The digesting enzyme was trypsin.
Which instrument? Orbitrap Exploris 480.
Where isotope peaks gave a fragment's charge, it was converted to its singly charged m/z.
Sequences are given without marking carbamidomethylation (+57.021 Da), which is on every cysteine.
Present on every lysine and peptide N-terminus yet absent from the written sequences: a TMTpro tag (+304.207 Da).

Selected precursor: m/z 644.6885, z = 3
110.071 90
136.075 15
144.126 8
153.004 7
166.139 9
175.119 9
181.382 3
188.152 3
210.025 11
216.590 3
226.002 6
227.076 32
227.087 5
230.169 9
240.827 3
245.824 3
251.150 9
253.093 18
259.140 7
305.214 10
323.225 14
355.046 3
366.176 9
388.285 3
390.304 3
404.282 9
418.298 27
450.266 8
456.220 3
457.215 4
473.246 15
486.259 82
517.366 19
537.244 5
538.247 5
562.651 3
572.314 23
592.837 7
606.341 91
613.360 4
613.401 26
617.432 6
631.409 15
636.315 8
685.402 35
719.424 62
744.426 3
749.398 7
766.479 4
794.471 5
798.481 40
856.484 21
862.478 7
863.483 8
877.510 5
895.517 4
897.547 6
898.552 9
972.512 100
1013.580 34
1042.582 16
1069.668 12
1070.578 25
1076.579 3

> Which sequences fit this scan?
VSDIHDVILVGGM(ox)TR
Estimated probability: 99%

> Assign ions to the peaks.
110.07  immonium H
175.12  y1
251.15  internal IH
253.09  internal HD
259.14  y2-NH3
305.21  whole tag
366.18  internal DIH
404.28  b1
473.25  y5-CH4SO
486.26  b6^2
537.24  y5
572.31  y6-CH4SO
606.34  b3
636.32  y6
685.40  y7-CH4SO
719.42  b4
749.40  y7
798.48  y8-CH4SO
856.48  b5
862.48  y8
897.55  y9-CH4SO
1042.58  a7
1070.58  b7
1076.58  y10

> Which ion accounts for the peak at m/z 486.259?
Assignment for m/z 486.259: b6^2, i.e. the first 6 residues (VSDIHD), charge 2+.

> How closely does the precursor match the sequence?
Theory gives m/z 644.6896; the error is then -1.8 ppm.

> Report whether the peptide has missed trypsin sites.
Zero missed sites.

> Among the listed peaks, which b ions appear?
b1, b3, b4, b5, b6 and b7.